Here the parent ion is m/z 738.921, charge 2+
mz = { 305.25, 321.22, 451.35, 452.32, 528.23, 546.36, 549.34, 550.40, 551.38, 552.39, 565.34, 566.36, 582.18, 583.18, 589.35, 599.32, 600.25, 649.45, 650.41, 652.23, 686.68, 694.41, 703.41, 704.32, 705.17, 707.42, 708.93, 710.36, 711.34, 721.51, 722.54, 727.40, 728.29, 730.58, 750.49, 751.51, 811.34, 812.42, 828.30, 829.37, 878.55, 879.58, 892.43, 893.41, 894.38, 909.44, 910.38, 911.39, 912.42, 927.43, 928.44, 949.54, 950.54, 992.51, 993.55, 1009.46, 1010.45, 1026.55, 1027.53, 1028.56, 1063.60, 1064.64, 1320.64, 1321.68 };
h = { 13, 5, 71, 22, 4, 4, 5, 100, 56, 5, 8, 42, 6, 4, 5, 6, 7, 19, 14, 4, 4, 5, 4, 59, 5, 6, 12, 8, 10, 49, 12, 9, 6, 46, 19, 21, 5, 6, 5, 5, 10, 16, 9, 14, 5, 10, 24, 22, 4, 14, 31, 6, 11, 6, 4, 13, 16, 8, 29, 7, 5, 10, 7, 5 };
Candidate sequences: {"NADLNAQTVVK(+304.21)": "near certain"}
Mods: a TMTpro tag on K11; Elemental formula: C57[13C]7H110N16[15N]2O21; Theoretical neutral mass: 1475.8268 Da; Bond coverage: 7 of 10; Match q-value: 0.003; Species: Homo sapiens
Ion assignments:
451.35 y1
452.32 y1 M+1
528.23 b5
550.40 y2
582.18 b6-17
599.32 b6
649.45 y3
710.36 b7-17
727.40 b7
750.49 y4
811.34 b8-17
828.30 b8
878.55 y5
909.44 b9-18
910.38 b9-17
927.43 b9
949.54 y6
1009.46 b10-17
1026.55 b10
1063.60 y7

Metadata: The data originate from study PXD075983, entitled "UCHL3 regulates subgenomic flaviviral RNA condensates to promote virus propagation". organism=Homo sapiens. The study asks which host proteins associate with Zika virus subgenomic flaviviral RNA (sfRNA) during infection. HEK293 cells expressing a BoxB-tagged sfRNA or a control RNA motif together with the BASU biotin ligase were infected with Zika virus or mock-infected, and biotinylated proteins were captured on streptavidin and quantified by isobaric-labelled LC-MS/MS. Biotin-labelled proteins captured on streptavidin magnetic beads, eluted by boiling, digested, TMT labelled, peptides fractionated; LC-MS/MS on Q Exactive Orbitrap. Conditions of this sample: strain: HEK293; material: streptavidin pulldown of cell lysate; extract: biotinylated proteins (BASU proximity labelling, streptavidin enrichment); mixed conditions: ZIKV sfRNA-BoxB or control RNA motif, Zika virus or mock infection. Digestion protease: trypsin. Instrument: Q Exactive HF (fragmentation by CID). Fragments were measured at unit resolution, so match them within 0.5 m/z.